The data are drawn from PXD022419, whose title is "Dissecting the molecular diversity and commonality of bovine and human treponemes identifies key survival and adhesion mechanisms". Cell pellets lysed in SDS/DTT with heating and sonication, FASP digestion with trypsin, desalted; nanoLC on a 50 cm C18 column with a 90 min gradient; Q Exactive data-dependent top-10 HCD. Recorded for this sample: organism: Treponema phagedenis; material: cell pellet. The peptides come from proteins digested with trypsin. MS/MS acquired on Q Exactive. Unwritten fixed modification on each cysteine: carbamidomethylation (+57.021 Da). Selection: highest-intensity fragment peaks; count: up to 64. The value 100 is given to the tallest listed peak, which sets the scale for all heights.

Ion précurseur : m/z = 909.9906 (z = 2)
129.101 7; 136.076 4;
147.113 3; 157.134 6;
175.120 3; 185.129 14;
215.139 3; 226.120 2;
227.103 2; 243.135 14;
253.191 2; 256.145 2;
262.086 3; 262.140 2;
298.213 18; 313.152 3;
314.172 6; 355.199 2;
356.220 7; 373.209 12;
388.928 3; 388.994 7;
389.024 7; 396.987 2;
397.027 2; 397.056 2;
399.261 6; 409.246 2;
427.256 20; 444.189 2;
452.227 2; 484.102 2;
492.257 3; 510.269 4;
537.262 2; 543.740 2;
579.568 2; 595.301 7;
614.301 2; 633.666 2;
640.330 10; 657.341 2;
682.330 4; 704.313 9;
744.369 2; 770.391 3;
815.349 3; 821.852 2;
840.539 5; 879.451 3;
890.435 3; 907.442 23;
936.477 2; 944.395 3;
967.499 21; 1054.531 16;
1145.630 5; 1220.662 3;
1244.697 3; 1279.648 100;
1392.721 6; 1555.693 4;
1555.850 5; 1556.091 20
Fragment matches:
m/z 147.113: y1
m/z 373.209: y3
m/z 510.269: y4
m/z 657.341: y5
m/z 967.499: y8
m/z 1054.531: y9
m/z 1279.648: y11
m/z 640.330: y11^2
m/z 1392.721: y12
m/z 185.129: b2
m/z 298.213: b3
m/z 427.256: b4
m/z 129.101: y1-18
m/z 355.199: y3-18
m/z 492.257: y4-18
m/z 409.246: b4-18
m/z 1145.630: b11-17
m/z 157.134: a2
m/z 399.261: a4
m/z 215.139: int LE-28
m/z 226.120: int PQ
m/z 227.103: int PE
m/z 243.135: int LE
m/z 313.152: int PQS
m/z 356.220: int ILE
m/z 595.301: int PNVFH
Candidate: AILELPQSPNVFHPEK [very high]
PTMs: none; Backbone bonds with an ion: 10 of 15; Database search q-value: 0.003; Source protein: Cytoplasmic filament protein A (cfpA, P56738); Position in protein: 1-16; Precursor neutral mass: 1817.967 Da; Order taken from the database: A1-I2, P6-Q7, P9-V11, P14-E15